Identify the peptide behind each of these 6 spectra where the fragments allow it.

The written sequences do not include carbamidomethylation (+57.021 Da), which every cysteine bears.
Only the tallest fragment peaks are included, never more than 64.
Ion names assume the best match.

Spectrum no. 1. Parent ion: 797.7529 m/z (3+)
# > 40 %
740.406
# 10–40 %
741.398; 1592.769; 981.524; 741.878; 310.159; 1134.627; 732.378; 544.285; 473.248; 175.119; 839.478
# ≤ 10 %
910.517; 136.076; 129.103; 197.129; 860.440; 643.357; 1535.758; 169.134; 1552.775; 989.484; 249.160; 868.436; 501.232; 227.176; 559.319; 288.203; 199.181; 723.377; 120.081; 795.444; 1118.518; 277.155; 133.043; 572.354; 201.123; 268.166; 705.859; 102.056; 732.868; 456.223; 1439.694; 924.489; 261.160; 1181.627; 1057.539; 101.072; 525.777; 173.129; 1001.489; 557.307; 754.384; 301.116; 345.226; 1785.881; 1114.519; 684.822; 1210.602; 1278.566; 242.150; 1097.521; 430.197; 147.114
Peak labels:
  175.119 y1
  473.248 y4
  544.285 y5
  643.357 y6
  740.406 y7
  839.478 y8
  910.517 y9
  1210.602 y12
  868.436 b6
  981.524 b7
  1181.627 b9
  705.859 b11²⁺
  1552.775 b13
  924.489 b16²⁺
  456.223 y4-NH3
  723.377 y7-NH3
  525.777 b8-H2O²⁺
  732.378 b12-H2O²⁺
  732.868 b12-NH3²⁺
  1535.758 b13-NH3
  169.134 internal VP-CO
  173.129 internal IS-CO
  197.129 internal VP
  201.123 internal IS
  242.150 internal AAV
  268.166 internal AVP
  301.116 internal DNA
  430.197 internal SIDN
  101.072 Imm-Q
ID: KAADQK(+226.08)ISIDNAAVPVAPSNR
Confidence in the match: likely, 75%
Next best: K(+226.08)AADQKISIDNAAVPVAPSNR (unlikely, 10%)
Organism: Trypanosoma brucei

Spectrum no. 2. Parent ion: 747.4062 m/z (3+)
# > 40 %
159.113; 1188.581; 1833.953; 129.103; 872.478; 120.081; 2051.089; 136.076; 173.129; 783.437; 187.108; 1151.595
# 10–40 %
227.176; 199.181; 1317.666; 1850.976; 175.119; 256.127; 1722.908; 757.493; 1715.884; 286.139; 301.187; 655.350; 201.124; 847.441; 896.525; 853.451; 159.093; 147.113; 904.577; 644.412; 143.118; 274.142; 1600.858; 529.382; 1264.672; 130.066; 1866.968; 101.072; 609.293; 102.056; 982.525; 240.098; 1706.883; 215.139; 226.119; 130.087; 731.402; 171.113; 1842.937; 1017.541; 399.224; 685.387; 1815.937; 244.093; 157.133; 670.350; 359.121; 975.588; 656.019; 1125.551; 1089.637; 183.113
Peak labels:
  147.113 y1
  529.382 y4
  644.412 y5
  757.493 y6
  904.577 y7
  975.588 y8
  1089.637 y9
  1722.908 y14
  1850.976 y15
  982.525 y16²⁺
  2051.089 y17
  187.108 b2
  274.142 b3
  129.103 y1-H2O
  130.087 y1-NH3
  731.402 y12-H2O²⁺
  853.451 y14-NH3²⁺
  1833.953 y15-NH3
  1017.541 y17-NH3²⁺
  256.127 b3-H2O
  159.113 a2
  359.121 internal QDD
  101.072 Imm-Q
  120.081 Imm-F
ID: SVSIQQDDKFNAFLDLLRK at M+3
Confidence in the match: confident, 99%
Next best: none found
Organism: Trypanosoma brucei

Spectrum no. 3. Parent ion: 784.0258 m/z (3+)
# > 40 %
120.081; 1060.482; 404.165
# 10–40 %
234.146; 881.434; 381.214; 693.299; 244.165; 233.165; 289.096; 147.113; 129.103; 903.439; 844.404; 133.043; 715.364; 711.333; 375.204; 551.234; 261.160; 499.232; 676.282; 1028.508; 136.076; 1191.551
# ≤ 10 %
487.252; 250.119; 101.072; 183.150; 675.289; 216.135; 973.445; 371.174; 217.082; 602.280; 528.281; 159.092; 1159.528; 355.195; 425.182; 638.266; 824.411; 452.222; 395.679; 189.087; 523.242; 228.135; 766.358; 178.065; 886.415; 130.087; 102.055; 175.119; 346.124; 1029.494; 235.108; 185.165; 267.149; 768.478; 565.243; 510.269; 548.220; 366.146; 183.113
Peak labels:
  147.113 y1
  244.165 y2
  487.252 y4
  602.280 y5
  715.364 y6
  844.404 y7
  973.445 y8
  1060.482 y9
  565.243 b4
  693.299 b5
  903.439 b7
  129.103 y1-H2O
  130.087 y1-NH3
  355.195 y3-NH3
  548.220 b4-NH3
  675.289 b5-H2O
  676.282 b5-NH3
  886.415 b7-NH3
  101.072 a1
  189.087 internal SE-CO
  217.082 internal SE
  228.135 internal QV
  289.096 internal CQ
  346.124 internal SEE
  366.146 internal FW(+31.99)
  371.174 internal PLC
  499.232 internal QPLC
  102.055 Imm-E
  120.081 Imm-F
  133.043 Imm-C(cam)
  159.092 Imm-W
ID: QAFW(+31.99)QPLCQVSEELDDQPK
Confidence in the match: probable, 85%
Next best: none found
Precursor mass error: -1.2 ppm
Organism: Trypanosoma brucei

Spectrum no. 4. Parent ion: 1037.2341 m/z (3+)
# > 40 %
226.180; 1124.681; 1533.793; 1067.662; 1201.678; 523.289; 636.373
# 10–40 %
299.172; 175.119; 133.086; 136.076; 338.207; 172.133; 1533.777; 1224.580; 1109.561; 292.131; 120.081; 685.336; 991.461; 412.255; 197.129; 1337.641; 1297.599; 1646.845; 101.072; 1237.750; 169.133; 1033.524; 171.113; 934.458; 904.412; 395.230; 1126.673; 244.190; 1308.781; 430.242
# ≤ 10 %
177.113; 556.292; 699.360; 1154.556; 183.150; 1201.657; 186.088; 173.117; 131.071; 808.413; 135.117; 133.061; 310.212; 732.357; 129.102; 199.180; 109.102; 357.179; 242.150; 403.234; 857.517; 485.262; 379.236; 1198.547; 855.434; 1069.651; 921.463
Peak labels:
  175.119 y1
  857.517 y8
  1067.662 y10
  1124.681 y11
  1237.750 y12
  1308.781 y13
  485.262 b4
  556.292 b5
  685.336 b6
  1198.547 b11
  1297.599 b12
  338.207 b3-H2O
  199.180 a2
  242.150 internal ALG
  412.255 internal QLVA
  101.072 Imm-Q
  136.076 Imm-Y
ID: ILEEAEPSDDVVYQLVALGPLTNVALALR at M+1
Confidence in the match: probable, 90%
Next best: none found
Organism: Trypanosoma brucei

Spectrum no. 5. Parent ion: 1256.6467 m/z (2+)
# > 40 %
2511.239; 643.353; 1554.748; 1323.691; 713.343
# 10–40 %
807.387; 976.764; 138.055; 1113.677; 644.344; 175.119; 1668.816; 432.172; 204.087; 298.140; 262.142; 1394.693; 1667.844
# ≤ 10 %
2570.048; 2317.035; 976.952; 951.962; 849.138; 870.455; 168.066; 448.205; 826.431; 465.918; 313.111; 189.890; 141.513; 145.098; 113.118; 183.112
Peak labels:
  175.119 y1
  643.353 y5
  1323.691 y11
  1554.748 y13
  1667.844 y14
  432.172 b4
  713.343 b7-H2O
  826.431 b8-H2O
  298.140 internal APE
ID: SSEQVLSIICAPENLNIPNEKR at M+1
Confidence in the match: probable, 90%
Next best: none found
Organism: Trypanosoma brucei

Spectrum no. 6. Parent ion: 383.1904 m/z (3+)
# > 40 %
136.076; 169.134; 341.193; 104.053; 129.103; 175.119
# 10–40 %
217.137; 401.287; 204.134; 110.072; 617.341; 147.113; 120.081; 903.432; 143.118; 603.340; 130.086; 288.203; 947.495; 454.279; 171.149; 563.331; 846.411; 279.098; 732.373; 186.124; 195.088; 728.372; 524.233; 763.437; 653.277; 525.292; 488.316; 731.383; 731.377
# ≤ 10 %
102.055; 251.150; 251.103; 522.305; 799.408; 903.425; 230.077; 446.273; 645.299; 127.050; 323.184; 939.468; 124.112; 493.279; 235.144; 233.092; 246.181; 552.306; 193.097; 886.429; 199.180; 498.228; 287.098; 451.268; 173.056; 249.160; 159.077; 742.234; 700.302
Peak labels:
  147.113 y1
  204.134 y2
  341.193 y3
  454.279 y4
  617.341 y5
  731.383 y6
  846.411 y7
  903.432 y8
  129.103 y1-H2O
  130.086 y1-NH3
  186.124 y2-H2O
  323.184 y3-H2O
  217.137 a2
  287.098 internal GN(+0.98)N
  104.053 Imm-M
  110.072 Imm-H
  136.076 Imm-Y
ID: IMGN(+0.98)NYIHGK
Confidence in the match: possible, 55%
Next best: IMGNN(+0.98)YIHGK (possible, 45%)
Organism: Trypanosoma brucei

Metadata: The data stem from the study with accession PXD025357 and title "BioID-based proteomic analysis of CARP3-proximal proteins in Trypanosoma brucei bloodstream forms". Biological source: Trypanosoma brucei. Enzymatic digestion was performed using trypsin. Tandem mass spectra were obtained on Q Exactive. Where isotope peaks gave a fragment's charge, it was converted to its singly charged m/z.